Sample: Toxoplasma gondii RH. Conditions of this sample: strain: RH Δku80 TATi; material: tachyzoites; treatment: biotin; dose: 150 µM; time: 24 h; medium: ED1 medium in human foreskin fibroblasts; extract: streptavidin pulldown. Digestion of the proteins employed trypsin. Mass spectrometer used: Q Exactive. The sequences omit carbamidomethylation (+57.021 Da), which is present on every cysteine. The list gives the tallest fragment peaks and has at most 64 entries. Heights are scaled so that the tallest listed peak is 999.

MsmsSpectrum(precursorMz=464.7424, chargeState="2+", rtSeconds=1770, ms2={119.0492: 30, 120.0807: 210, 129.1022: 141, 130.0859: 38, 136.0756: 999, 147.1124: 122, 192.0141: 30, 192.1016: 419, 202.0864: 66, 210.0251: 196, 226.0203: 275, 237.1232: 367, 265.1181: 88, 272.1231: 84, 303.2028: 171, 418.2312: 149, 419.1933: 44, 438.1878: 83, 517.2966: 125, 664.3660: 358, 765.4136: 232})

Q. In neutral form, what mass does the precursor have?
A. In daltons, 927.470, from (m/z − 1.00728) × 2.

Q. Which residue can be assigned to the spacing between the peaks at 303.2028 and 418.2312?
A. The match is aspartate (D): gap 115.0284, residue mass 115.0269.

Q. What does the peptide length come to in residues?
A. Residues: 8.

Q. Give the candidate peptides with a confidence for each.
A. YTFVDGVK
How sure: 99%

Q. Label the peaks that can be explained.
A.
imm(F) 120.0807
y1-H2O 129.1022
y1-NH3 130.0859
imm(Y) 136.0756
y1 147.1124
a2 237.1232
b2 265.1181
int VDG 272.1231
y3 303.2028
y4 418.2312
int FVDG 419.1933
y5 517.2966
y6 664.3660
y7 765.4136